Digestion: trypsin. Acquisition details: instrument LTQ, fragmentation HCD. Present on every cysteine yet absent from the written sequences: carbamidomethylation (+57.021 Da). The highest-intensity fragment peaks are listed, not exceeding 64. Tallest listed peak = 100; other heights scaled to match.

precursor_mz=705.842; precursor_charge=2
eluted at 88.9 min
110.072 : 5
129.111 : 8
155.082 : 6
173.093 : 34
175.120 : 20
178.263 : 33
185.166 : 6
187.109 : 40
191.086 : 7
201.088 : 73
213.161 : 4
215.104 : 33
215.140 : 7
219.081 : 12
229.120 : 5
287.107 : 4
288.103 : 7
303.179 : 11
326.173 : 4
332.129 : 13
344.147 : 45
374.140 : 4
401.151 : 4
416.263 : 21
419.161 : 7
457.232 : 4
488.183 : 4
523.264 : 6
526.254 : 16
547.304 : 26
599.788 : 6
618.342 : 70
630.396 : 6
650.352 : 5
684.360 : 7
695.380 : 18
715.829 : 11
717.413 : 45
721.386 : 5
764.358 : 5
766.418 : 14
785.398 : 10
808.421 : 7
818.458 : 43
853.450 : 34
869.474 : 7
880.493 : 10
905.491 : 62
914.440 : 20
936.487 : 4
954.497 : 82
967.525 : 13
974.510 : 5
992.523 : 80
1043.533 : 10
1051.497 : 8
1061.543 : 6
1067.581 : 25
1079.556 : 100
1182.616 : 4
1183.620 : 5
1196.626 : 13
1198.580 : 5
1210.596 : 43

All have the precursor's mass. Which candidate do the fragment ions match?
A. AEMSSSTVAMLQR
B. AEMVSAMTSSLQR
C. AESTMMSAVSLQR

A, sequence AEMSSSTVAMLQR. In terms of matched b and y ions, the counts are 14 for A, 7 for B and 5 for C.

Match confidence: very high, 99%
Ion assignments: 175.120 = y1+ | 303.179 = y2+ | 416.263 = y3+ | 547.304 = y4+ | 618.342 = y5+ | 717.413 = y6+ | 818.458 = y7+ | 905.491 = y8+ | 992.523 = y9+ | 1079.556 = y10+ | 1210.596 = y11+ | 201.088 = b2+ | 332.129 = b3+ | 419.161 = b4+ | 974.510 = y9-H2O+ | 1061.543 = y10-H2O+ | 401.151 = b4-H2O+ | 488.183 = b5-H2O+ | 173.093 = a2+ | 191.086 = internal MS-CO | 219.081 = internal MS